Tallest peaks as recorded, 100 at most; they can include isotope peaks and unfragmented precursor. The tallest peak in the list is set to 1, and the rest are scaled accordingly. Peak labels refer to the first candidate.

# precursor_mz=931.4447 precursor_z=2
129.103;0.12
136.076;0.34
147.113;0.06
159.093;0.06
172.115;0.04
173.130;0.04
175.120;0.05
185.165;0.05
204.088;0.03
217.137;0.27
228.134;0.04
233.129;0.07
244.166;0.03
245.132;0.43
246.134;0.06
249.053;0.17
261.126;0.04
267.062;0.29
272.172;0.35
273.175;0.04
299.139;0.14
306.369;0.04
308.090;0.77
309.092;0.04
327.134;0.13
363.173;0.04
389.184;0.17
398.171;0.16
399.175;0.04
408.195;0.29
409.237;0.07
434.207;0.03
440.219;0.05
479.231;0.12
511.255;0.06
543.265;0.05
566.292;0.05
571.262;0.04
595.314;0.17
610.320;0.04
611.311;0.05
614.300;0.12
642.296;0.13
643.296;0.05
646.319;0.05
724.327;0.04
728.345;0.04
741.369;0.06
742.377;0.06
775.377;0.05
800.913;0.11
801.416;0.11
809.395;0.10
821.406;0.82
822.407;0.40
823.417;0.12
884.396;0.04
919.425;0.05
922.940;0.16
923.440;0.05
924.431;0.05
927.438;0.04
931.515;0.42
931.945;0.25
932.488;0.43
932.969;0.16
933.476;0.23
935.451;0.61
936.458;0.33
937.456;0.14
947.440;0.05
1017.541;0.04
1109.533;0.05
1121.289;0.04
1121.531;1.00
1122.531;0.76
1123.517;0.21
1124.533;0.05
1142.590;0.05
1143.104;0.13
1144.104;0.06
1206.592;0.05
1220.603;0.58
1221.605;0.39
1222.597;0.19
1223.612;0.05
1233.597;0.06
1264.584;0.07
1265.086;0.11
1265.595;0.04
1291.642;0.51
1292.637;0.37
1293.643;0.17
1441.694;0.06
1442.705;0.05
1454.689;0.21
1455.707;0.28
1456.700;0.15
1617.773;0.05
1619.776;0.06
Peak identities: Y immonium = 136.076, W immonium = 159.093, y1 = 175.120, a2 = 217.137, b2 = 245.132, b2 iso1 = 246.134, y2 = 272.172, y2 iso1 = 273.175, YY-CO internal = 299.139, YY internal = 327.134, YYA internal = 398.171, YYA internal iso1 = 399.175, b3 = 408.195, y3 = 409.237, LYY internal = 440.219, LYYA internal = 511.255, a4 = 543.265, b4 = 571.262, y4 = 595.314, a5 = 614.300, b5 = 642.296, b5 iso1 = 643.296, y10^2+ = 646.319, b6 = 741.369, b6 iso1 = 742.377, y12^2+ = 809.395, y6 = 821.406, y6 iso1 = 822.407, y6 iso2 = 823.417, parent-NH3^2+ = 922.940, parent-NH3^2+ iso1 = 923.440, b7 = 927.438, y7 = 935.451, y7 iso1 = 936.458, y7 iso2 = 937.456, y8 = 1121.531, y8 iso1 = 1122.531, y9 = 1220.603, y9 iso1 = 1221.605, y10 = 1291.642, y10 iso1 = 1292.637, y10 iso2 = 1293.643, y11 = 1454.689, y12 = 1617.773
First choice: MLYYAVWNPEWHPR
How sure: 99%
Competing matches: n/a
Monoisotopic mass: 1860.8770 Da | Mass error: -1.2 ppm | Cleavages seen: 11 of 13 | Taxon: Ixodes scapularis | Neutral mass: 1860.875 Da | Stretches of unproven order: M1-L2, P9-E10

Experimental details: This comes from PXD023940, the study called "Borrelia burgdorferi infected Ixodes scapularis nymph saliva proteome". Conditions of this sample: organism: Ixodes scapularis; material: saliva. Protease: trypsin. The experiment used Q Exactive as its mass spectrometer.